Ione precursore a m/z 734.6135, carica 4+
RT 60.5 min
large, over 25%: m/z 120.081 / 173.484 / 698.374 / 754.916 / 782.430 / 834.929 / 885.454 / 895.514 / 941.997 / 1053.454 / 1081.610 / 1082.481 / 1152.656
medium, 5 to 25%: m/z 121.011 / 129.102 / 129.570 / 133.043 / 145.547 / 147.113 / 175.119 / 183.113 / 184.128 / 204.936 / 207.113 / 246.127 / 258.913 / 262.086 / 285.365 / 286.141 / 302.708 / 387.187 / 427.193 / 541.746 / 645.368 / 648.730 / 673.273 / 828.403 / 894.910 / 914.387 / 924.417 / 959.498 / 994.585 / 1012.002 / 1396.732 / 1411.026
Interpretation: FSKVEDM[Oxidation]AELTC[Carbamidomethyl]LNEASVLHNLKDR
Assignment confidence: near certain, 99%
Mods: oxidation on M7 and carbamidomethylation on C12
Formula: C124H203N35O43S2
Precursor mass error: +1.1 ppm
Protein: Myosin-10 (MYH10, P35580)
Taxon: Homo sapiens
Order taken from the database: F1-M7, N14-E15, N21-D24
Assignments: 175.12 (y1); 645.37 (y5); 782.43 (y6); 895.51 (y7); 994.59 (y8); 1081.61 (y9); 1152.66 (y10); 698.37 (y12(2+)); 754.92 (y13(2+)); 834.93 (y14(2+)); 885.45 (y15(2+)); 942.00 (y16(2+)); 427.19 (b7(2+)); 924.42 (b8); 1053.45 (b9); 207.11 (a2); 262.09 (int. TC[Carbamidomethyl]); 387.19 (int. EASV); 120.08 (imm F); 133.04 (imm C(cam))

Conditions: In terms of species, the sample is from Homo sapiens. The study asks how the antiviral kinase PKR changes host glucose metabolism, and proposes that it phosphorylates and inhibits ribose 5-phosphate isomerase A (RPIA). In this proteomics part, split-Venus-tagged RPIA was co-expressed in PKR-suppressed HEK293 cells with either wild-type PKR or kinase-dead PKR (K296R). Complexes were captured by GFP-Trap to map phosphorylated residues. Conditions of this sample: strain: HEK293 (PKR suppressed); material: cells; time: 48 h after transfection; extract: GFP-Trap pull-down, tryptic digest. The peptides result from digestion with trypsin. Mass spectrometer used: Orbitrap Fusion.